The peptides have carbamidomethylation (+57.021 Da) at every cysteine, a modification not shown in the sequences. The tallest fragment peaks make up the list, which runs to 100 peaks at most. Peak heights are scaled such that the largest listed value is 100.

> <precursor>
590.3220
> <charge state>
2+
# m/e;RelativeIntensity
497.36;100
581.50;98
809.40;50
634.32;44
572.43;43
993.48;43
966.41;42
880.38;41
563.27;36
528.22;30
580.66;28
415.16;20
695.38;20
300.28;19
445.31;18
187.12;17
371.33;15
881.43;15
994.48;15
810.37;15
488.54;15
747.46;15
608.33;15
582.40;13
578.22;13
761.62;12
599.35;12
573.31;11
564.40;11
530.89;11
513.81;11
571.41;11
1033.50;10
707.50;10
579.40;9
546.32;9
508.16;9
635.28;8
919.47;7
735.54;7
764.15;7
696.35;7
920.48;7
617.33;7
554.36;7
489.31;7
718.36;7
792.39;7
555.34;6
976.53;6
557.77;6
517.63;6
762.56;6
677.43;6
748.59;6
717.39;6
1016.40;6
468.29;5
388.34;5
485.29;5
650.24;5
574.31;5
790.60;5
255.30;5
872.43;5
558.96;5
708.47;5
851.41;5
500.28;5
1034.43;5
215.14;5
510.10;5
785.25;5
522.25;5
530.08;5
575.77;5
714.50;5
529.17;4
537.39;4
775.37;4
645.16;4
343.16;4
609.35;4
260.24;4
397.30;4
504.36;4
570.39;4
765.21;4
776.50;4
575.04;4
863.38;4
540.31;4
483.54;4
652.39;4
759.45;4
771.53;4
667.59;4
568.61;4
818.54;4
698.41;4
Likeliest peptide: SVLANSYGQLK
Conf.: secure, 99%
PTMs: none
Calculated mass: 1178.6295 Da
Mass error: -0.1 ppm
Bond coverage: 9 of 10
Observed mass: 1178.629 Da
Residues the ladder does not order: S1-V2
Fragment annotation: {"497.36": "y9++", "581.50": "precursor-H2O++", "809.40": "y7+", "572.43": "b6+", "993.48": "y9+", "880.38": "y8+", "695.38": "y6+", "300.28": "b3+", "445.31": "y4+", "187.12": "b2+", "371.33": "b4+", "881.43": "y8+ M+1", "994.48": "y9+ M+1", "810.37": "y7+ M+1", "608.33": "y5+", "573.31": "b6+ M+1", "1033.50": "b10+", "696.35": "y6+ M+1", "920.48": "b9+", "554.36": "b6-H2O+", "718.36": "b7-NH3+", "976.53": "y9-NH3+", "677.43": "y6-H2O+", "717.39": "b7-H2O+", "468.29": "b5-NH3+", "388.34": "y3+", "485.29": "b5+", "1034.43": "b10+ M+1", "775.37": "b8-NH3+", "343.16": "a4+", "609.35": "y5+ M+1", "260.24": "y2+"}

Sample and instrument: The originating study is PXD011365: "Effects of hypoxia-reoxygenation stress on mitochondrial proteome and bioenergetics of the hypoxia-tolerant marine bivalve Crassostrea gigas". The biological material was derived from Magallana gigas. Conditions of this sample: material: gill mitochondria; extract: phosphoprotein-enriched mitochondrial proteins. The enzyme used for digestion was trypsin. Fragment m/z values are accurate only to about 0.5.